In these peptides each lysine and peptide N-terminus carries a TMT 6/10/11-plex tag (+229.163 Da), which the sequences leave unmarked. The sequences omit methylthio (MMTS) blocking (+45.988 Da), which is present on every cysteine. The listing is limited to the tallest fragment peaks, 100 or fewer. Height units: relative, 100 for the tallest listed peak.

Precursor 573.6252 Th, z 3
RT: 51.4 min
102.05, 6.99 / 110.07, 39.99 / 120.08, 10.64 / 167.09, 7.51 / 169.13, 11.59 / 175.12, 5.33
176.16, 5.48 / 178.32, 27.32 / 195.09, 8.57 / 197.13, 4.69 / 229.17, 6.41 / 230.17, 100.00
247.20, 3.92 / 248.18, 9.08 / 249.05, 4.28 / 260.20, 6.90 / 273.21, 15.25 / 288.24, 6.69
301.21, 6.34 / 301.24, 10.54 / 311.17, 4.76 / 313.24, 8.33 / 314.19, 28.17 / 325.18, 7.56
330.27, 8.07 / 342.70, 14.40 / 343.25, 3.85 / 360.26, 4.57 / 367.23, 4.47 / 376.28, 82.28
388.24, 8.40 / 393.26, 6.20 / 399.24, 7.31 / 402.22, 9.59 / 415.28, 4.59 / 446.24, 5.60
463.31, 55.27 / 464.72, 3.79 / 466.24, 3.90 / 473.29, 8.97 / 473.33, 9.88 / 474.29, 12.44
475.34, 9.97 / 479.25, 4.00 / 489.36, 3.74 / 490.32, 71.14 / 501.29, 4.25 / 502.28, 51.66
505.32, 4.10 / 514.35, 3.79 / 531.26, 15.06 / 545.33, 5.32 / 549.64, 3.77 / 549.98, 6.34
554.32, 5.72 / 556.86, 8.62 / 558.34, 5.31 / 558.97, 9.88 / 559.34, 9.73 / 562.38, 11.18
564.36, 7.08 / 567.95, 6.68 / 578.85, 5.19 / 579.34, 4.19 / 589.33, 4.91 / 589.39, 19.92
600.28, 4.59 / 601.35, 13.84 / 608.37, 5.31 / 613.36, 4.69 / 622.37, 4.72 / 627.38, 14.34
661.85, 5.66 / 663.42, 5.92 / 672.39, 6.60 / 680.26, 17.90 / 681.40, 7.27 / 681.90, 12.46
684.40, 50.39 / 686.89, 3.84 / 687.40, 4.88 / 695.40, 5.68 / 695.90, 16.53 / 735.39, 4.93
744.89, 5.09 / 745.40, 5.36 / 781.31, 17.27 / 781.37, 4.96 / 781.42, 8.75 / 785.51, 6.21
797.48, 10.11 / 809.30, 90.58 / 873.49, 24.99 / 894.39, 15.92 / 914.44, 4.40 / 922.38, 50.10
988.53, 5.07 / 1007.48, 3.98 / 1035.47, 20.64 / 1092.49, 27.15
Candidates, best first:
  GDECELLGHNK, secure
Chemical formula: C66[13C]8H121N17[15N]2O23S2
Mass error: +0.3 ppm
Explained intensity: 53%
Bond coverage: 9 of 10
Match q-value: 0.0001
Source protein: Elongation factor Tu, mitochondrial (Tufm, Q8BFR5)
Location: 287-297
Protein's organism: Mus musculus
Measured neutral mass: 1717.854 Da
Residues whose order the peaks leave open: G1-D2
Peak identities:
  102.05 imm(E)
  110.07 imm(H)
  167.09 GH-28 internal
  195.09 GH internal
  230.17 cleaved tag
  314.19 y(3)^2+
  342.70 y(4)^2+
  376.28 y(1)
  399.24 y(5)^2+
  402.22 b(2)
  473.29 y(2)-17
  490.32 y(2)
  531.26 b(3)
  567.95 prec-17^3+
  627.38 y(3)
  680.26 b(4)
  684.40 y(4)
  781.31 a(5)
  797.48 y(5)
  809.30 b(5)
  894.39 a(6)
  922.38 b(6)
  1007.48 a(7)
  1035.47 b(7)
  1092.49 b(8)

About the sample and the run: Origin (species): Mus musculus. Sample details: strain: C57BL/6J; material: quadriceps muscle; extract: TiO2 phosphopeptide enrichment (acetyl-lysine flow-through); sex: male; mixed groups: young, aged, aged + Corylin, pooled reference. Cleaved with trypsin. Run on Orbitrap Fusion Lumos.